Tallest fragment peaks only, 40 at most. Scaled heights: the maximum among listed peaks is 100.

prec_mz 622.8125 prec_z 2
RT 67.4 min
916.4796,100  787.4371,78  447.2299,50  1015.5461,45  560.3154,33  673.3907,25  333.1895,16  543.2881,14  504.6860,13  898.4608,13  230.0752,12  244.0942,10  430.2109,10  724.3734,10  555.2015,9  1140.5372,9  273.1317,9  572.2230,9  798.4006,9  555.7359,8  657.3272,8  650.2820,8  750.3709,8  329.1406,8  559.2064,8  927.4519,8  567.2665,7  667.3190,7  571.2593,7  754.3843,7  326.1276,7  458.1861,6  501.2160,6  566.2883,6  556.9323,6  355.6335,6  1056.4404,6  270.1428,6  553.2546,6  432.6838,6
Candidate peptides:
- NDVENILNWK: very high, 99%
Chemical formula: C55H85N15O18
Monoisotopic mass: 1243.6197 Da
Backbone bonds with an ion: 7 of 9
From protein: Cytoplasmic aconitate hydratase (ACO1, Q0VCU1)
Protein's organism: Bos taurus
Neutral mass: 1243.610 Da
Labelled peaks:
230.0752 b2
329.1406 b3
333.1895 y2
430.2109 y3-NH3
447.2299 y3
458.1861 b4
543.2881 y4-NH3
555.2015 b5-NH3
560.3154 y4
572.2230 b5
673.3907 y5
787.4371 y6
798.4006 b7
898.4608 y7-H2O
916.4796 y7
1015.5461 y8

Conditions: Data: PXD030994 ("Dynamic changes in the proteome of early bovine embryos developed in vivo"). The sample was obtained from Bos taurus. The sample: strain: Holstein (donor dams); material: pooled embryos; setting: developed in vivo; time: 8-12 cell stage. The digestion used trypsin. Recorded on timsTOF Pro.